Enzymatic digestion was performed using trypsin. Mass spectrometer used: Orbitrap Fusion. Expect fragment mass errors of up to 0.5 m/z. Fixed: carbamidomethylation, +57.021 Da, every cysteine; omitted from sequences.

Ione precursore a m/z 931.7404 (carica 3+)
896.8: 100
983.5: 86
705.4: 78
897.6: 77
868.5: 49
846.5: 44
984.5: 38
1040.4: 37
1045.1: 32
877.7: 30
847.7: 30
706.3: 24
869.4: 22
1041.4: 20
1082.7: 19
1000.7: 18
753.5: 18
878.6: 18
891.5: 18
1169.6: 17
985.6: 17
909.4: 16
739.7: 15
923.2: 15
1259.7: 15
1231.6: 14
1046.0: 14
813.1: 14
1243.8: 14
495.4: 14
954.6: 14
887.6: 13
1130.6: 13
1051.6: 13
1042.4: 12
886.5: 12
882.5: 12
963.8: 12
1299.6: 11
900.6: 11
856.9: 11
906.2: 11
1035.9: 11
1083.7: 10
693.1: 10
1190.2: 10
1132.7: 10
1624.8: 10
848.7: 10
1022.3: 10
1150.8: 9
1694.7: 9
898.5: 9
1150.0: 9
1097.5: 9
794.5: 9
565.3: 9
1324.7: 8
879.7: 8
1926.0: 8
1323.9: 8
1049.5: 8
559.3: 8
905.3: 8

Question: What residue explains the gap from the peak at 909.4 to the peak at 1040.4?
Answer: Difference 131.0, in line with methionine (M) (residue mass 131.0).

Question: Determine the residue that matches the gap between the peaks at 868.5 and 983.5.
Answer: For a gap of 115.0, the match is aspartate (D), with residue mass 115.0.

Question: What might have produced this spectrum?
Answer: EEGVDYTDMGPETAESVDYPIYGQK
Reliability: 0.99

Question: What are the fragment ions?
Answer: 896.8 is b17-H2O++; 983.5 is y8; 705.4 is y6; 868.5 is y7; 984.5 is y8 13C; 1040.4 is b9; 1045.1 is b19++; 877.7 is y16++; 706.3 is y6 13C; 869.4 is y7 13C; 1041.4 is b9 13C; 1082.7 is y9; 1000.7 is y18++; 1169.6 is y10; 909.4 is b8; 1231.6 is b22++; 813.1 is b15++; 495.4 is y4; 954.6 is b18-H2O++; 963.8 is b18++; 906.2 is b17++; 1035.9 is b19-H2O++; 1083.7 is y9 13C; 1190.2 is y21++; 1132.7 is y20++; 1624.8 is b15; 1150.0 is b21++; 1097.5 is b10; 794.5 is b7

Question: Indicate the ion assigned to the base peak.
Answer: At m/z 896.8: b17-H2O++, corresponding to the first 17 residues (EEGVDYTDMGPETAESV), charge 2+ after loss of water.